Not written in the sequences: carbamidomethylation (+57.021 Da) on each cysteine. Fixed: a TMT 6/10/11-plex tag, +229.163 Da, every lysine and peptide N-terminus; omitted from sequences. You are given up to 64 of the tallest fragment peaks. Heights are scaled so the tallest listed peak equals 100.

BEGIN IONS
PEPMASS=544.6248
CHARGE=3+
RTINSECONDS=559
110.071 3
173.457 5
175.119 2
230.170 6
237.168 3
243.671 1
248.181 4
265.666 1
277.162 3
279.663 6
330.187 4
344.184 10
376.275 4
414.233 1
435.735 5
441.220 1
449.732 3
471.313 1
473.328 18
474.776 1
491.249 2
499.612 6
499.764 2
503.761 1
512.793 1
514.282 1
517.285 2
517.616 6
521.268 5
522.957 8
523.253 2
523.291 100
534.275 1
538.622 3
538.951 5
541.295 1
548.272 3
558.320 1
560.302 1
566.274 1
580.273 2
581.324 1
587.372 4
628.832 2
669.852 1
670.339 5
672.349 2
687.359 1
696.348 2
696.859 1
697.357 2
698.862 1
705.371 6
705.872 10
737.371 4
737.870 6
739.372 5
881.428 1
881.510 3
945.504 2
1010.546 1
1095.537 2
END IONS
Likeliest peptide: GRDEPNM[+15.9949]NPK (confidence 0.99)
Precursor mass error: +1.4 ppm | Bonds covered: 6 of 9 | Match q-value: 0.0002 | Precursor neutral mass: 1630.853 Da | Order not shown by the fragments: G1-D3, P5-N6
Fragment assignments: 376.275 (y1 +K); 473.328 (y2 +P); 237.168 (y2 2+); 587.372 (y3 +N); 945.504 (y6 +PNM[+15.9949]); 558.320 (b3 +GRD); 279.663 (b3 2+); 687.359 (b4 +E); 344.184 (b4 2+); 449.732 (b6 2+ +PN); 523.253 (b7 2+ +M[+15.9949]); 580.273 (b8 2+ +N); 881.510 (y6-CH4SO); 1010.546 (y7-CH4SO); 541.295 (b3-NH3); 670.339 (b4-NH3); 881.428 (b6-NH3); 441.220 (b6-NH3 2+); 1095.537 (b8-CH4SO); 523.291 (p-CH4SO 3+); 538.622 (p-H2O 3+); 538.951 (p-NH3 3+); 230.170 (cleaved tag)

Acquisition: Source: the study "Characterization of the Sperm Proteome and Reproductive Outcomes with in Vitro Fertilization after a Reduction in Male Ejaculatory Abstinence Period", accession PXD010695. The sample was taken from Homo sapiens. Experimental condition: material: sperm from semen; clinical group: normal. The protease used was trypsin. Instrument used: Orbitrap Fusion. Fragmentation used: HCD.